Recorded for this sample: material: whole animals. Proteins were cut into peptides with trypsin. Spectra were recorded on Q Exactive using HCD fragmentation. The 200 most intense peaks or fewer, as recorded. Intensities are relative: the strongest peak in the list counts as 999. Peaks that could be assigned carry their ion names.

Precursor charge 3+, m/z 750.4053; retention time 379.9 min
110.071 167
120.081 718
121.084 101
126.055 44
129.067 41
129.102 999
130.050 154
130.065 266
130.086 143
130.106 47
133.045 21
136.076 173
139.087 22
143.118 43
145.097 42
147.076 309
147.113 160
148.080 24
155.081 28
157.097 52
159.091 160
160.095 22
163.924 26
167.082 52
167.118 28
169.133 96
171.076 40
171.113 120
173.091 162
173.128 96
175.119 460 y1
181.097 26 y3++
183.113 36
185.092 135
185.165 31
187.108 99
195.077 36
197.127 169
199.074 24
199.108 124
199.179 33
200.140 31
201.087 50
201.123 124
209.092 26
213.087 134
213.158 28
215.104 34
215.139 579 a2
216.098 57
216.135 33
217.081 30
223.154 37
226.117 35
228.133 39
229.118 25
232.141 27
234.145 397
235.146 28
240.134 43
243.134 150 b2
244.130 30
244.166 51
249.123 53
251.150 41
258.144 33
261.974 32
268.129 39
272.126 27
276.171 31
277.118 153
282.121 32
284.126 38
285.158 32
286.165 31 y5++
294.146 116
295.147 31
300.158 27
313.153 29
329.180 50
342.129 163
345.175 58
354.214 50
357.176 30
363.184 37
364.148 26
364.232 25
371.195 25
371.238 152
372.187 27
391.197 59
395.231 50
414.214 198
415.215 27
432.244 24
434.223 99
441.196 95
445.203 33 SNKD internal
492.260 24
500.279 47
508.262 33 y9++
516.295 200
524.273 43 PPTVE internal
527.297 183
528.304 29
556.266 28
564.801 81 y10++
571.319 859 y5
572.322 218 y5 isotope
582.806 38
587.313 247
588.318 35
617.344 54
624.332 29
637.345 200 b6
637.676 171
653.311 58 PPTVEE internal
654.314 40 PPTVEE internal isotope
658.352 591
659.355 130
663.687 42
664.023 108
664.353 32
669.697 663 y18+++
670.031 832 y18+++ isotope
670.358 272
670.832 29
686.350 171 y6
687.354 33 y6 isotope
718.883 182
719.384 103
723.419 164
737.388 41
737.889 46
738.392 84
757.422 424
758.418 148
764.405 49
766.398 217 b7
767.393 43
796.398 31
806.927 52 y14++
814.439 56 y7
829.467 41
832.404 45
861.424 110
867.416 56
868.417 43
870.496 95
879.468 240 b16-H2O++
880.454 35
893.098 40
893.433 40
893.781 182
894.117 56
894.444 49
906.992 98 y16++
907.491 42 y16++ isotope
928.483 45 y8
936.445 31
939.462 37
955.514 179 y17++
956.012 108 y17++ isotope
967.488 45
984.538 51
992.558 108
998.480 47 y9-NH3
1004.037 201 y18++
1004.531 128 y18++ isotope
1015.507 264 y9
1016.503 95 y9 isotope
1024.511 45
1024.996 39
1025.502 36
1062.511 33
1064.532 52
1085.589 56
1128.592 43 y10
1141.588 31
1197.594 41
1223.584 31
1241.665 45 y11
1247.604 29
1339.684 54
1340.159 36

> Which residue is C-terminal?
R = arginine.

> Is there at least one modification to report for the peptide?
No, nothing to report.

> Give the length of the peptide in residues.
It contains 20 residues.

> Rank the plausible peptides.
ELPPTVEELLISNKDPLADR
Certainty: 99%
Further peaks fit a co-eluting peptide: YIHLPVPDEVTNLVASEPVR, 3+, precursor 750.07. Ions: 371.24 is y3, 414.21 is b3, 500.28 is y4, 527.30 is b4, 587.31 is y5, 658.35 is y6, 723.42 is b6, 757.42 is y7, 870.50 is y8, 1064.53 is b9, 1085.59 is y10